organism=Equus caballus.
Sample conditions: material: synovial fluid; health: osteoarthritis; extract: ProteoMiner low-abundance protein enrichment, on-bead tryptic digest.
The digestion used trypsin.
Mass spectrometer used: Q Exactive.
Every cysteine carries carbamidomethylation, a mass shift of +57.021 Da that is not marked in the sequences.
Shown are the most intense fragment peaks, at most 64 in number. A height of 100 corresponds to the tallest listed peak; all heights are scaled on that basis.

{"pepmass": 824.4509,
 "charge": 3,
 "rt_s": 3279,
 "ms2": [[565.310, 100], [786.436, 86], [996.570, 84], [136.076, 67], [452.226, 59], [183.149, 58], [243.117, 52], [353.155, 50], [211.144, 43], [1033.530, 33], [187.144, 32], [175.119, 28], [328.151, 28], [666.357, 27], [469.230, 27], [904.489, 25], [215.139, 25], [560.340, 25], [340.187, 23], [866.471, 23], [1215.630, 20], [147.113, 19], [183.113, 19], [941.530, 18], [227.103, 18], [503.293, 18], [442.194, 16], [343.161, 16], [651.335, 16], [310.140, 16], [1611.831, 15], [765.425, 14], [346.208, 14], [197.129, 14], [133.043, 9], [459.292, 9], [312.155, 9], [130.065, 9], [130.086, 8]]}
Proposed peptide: SQHVIPLEEVTLEPLPETLQAK
Confidence: secure
Error: -0.4 ppm
Share of listed intensity explained: 70%
Cleavages seen: 11 of 21
Precursor neutral mass: 2470.331 Da
Order not fixed by the main ion series: S1-H3, P6-E8, V10-E13, P14-L15, P16-E17, Q20-A21
Assignments: 130.086 y1-NH3; 147.113 y1; 183.149 int IP-CO; 187.144 int TL-CO; 197.129 int TL-H2O; 211.144 int IP; 215.139 int TL; 227.103 int EP; 310.140 int PET-H2O; 328.151 int PET; 340.187 int PLE; 346.208 y3; 353.155 b3; 452.226 b4; 459.292 y4; 469.230 int PLEE; 560.340 y5; 565.310 b5; 786.436 y7; 904.489 b8; 996.570 y9; 1033.530 b9; 1215.630 b11-H2O